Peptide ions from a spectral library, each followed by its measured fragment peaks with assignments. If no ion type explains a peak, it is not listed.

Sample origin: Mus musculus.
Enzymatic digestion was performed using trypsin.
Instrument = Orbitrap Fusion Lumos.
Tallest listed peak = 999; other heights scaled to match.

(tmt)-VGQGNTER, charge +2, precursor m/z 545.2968
157.109 43 y1-H2O
158.093 223 y1-NH3
175.119 999 y1
186.088 57 internal-GQ
203.103 46 internal-TE-CO
230.171 945 tag ion
231.098 49 internal-TE
287.135 73 y2-NH3
301.244 260 a1
304.162 109 y2
329.239 258 b1
386.261 158 b2
388.183 43 y3-NH3
405.210 43 y3
486.325 92 a3
502.227 54 y4-NH3
514.319 221 b3
536.787 60 prec-NH3(2+)
554.315 39 b4-NH3
571.341 217 b4
576.274 70 y5
657.389 95 a5
685.384 302 b5
744.329 79 y7-NH3
758.437 99 a6
761.355 435 y7
768.422 49 b6-H2O
786.431 100 b6
Match confidence: very strong, 99%

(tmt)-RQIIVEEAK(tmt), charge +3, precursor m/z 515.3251
193.640 162 b1(2+)
201.124 102 internal-VE-CO
229.119 102 internal-VE
230.171 927 tag ion
249.156 131 b2-NH3(2+)
257.669 644 b2(2+)
314.211 570 b3(2+)
370.754 631 b4(2+)
376.277 850 y1
386.272 216 b1
420.288 324 b5(2+)
447.314 999 y2
484.809 506 b6(2+)
497.305 623 b2-NH3
549.331 325 b7(2+)
558.346 176 y3-H2O
576.357 739 y3
584.850 81 b8(2+)
599.420 206 a3
610.389 855 b3-NH3
627.416 296 b3
687.389 216 y4-H2O
705.400 964 y4
712.505 244 a4
723.473 428 b4-NH3
740.500 378 b4
804.468 553 y5
811.573 141 a5
822.541 139 b5-NH3
839.568 129 b5
917.552 126 y6
940.615 135 a6
951.584 88 b6-NH3
968.611 198 b6
1069.657 126 a7
1097.653 195 b7
1140.694 86 y8-H2O
Match confidence: very strong, 99%

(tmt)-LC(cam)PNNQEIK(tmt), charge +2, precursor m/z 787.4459
133.043 51 immonium C(cam)
230.170 999 tag ion
315.260 174 a1
326.146 58 internal-PNN
343.255 333 b1
372.133 37 internal-C(cam)PN
376.276 331 y1
454.205 41 internal-PNNQ
475.290 189 a2
489.360 168 y2
503.285 255 b2
618.403 76 y3
956.485 46 b6
1068.506 47 b7-NH3
1071.600 139 y7
1085.526 82 b7
1214.605 45 y8-NH3
1231.629 52 y8
Match confidence: very strong, 99%

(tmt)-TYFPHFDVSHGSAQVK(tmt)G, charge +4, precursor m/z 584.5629
120.081 455 immonium F
136.076 75 immonium Y
207.124 90 internal-PH-CO
230.171 335 tag ion
235.119 107 internal-PH
257.140 38 internal-HF-CO
263.103 37 internal-FD
282.120 60 internal-SHG
285.135 40 internal-HF
303.223 37 a1
331.219 204 b1
438.235 167 b5(2+)
466.287 80 a2
494.282 619 b2
506.585 44 b11(3+)
506.791 68 y8(2+)
550.307 38 y9(2+)
569.283 210 b7(2+)
613.355 217 a3
618.817 57 b8(2+)
641.350 999 b3
653.327 57 b9-H2O(2+)
653.829 71 b9-H2O(2+) 13C
657.355 42 y11(2+)
662.333 52 b9(2+)
730.888 59 y12(2+)
738.403 41 b4
801.470 42 y6-NH3
818.494 244 y6
875.462 34 b5
Match confidence: very strong, 98%